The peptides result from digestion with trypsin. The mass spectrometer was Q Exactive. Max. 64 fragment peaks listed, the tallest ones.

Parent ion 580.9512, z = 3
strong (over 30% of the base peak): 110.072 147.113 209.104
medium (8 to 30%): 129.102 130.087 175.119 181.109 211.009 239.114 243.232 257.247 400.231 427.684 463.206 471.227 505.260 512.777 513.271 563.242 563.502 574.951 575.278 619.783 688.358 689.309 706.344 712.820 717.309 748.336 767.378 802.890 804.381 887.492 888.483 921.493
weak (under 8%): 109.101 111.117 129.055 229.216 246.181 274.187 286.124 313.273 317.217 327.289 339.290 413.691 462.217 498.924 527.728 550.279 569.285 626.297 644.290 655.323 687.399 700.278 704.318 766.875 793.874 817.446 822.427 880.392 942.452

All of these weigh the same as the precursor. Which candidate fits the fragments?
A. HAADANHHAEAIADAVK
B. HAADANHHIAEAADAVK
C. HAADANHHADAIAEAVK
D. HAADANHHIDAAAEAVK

(A)
Number of matched b and y ions: 16 for A, 12 for B, 12 for C and 11 for D.

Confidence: 99%
Annotation:
110.072	Imm-H
129.102	y1-H2O
130.087	y1-NH3
147.113	y1
181.109	a2
209.104	b2
246.181	y2
317.217	y3
427.684	b8++
463.206	b9++
512.777	y10++
527.728	b10++
563.242	b11++
574.951	parent-H2O+++
575.278	parent-NH3+++
619.783	b12++
687.399	y7
689.309	a7
700.278	b7-NH3
704.318	b14-NH3++
712.820	b14++
717.309	b7
748.336	b15++
766.875	y15++
793.874	y16-NH3++
887.492	y9